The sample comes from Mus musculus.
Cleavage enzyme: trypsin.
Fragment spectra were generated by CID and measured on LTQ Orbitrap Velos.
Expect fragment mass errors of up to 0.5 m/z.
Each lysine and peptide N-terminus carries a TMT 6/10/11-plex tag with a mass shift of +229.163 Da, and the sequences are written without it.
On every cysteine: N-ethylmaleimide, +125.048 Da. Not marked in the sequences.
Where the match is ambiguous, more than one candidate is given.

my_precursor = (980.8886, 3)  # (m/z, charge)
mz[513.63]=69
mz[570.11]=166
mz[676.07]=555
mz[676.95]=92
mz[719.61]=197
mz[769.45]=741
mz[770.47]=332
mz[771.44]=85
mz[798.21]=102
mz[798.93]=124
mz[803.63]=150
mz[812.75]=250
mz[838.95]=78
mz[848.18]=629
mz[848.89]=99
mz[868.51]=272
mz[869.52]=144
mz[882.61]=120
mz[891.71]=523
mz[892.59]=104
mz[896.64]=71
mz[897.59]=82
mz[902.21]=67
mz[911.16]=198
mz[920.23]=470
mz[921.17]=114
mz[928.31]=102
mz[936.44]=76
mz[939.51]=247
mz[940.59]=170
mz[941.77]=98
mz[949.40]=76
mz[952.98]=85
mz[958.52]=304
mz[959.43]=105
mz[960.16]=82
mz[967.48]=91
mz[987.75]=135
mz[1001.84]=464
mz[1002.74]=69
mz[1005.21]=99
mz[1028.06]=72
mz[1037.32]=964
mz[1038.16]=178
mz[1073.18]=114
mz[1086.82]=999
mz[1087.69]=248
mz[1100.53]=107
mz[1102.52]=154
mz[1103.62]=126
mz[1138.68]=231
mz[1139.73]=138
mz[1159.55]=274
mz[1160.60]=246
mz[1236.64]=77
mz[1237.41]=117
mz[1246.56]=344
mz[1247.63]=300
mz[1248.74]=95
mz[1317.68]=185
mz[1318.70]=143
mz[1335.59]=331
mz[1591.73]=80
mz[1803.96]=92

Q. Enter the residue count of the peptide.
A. Length: 23 residues.

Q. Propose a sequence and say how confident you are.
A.
  KFFGSLPDSWASGYAVPVVTVVR | firm, 99%

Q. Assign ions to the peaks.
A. 513.63 (b5++) | 570.11 (b6++) | 676.07 (b8++) | 719.61 (b9++) | 769.45 (y7+) | 770.47 (y7+ M+1) | 838.95 (b11-H2O++) | 848.18 (b11++) | 868.51 (y8+) | 869.52 (y8+ M+1) | 882.61 (b12-H2O++) | 891.71 (b12++) | 902.21 (y17++) | 911.16 (b13-H2O++) | 920.23 (b13++) | 939.51 (y9+) | 940.59 (y9+ M+1) | 949.40 (y18-H2O++) | 958.52 (y18++) | 1001.84 (y19++ or b14++) | 1028.06 (b15-H2O++) | 1037.32 (b15++) | 1086.82 (b16++) | 1102.52 (y10+) | 1103.62 (y10+ M+1) | 1138.68 (b6+) | 1139.73 (b6+ M+1) | 1159.55 (y11+) | 1160.60 (y11+ M+1) | 1246.56 (y12+) | 1247.63 (y12+ M+1) | 1317.68 (y13+) | 1318.70 (y13+ M+1)